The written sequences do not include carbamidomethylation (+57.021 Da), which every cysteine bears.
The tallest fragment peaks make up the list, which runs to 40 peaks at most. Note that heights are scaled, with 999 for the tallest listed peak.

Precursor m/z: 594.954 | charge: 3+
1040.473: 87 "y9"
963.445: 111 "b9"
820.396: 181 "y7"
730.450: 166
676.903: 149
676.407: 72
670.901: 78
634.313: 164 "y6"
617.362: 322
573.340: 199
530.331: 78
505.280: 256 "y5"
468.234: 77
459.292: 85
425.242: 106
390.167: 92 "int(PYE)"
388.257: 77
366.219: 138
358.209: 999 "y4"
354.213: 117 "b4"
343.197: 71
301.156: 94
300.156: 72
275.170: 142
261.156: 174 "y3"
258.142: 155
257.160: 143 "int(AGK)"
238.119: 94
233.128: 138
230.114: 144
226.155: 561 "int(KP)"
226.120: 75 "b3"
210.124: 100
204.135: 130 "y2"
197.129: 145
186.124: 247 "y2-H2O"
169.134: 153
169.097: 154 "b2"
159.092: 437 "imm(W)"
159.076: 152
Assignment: PAGKPYEGYWEFPGGK
Assignment confidence: 99%
Formula: C86H115N19O23
Explained intensity: 57%
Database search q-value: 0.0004
Taxon: Cupriavidus metallidurans
Order not fixed by the main ion series: P1-A2, P5-E7, G8-Y9, G15-K16

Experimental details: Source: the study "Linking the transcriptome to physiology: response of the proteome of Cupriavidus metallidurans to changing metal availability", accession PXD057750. This one is from Cupriavidus metallidurans CH34. The sample: medium: Tris-buffered mineral salt medium with sodium gluconate. The protein sample was treated with trypsin for digestion. Acquisition: HCD on Orbitrap Exploris 480.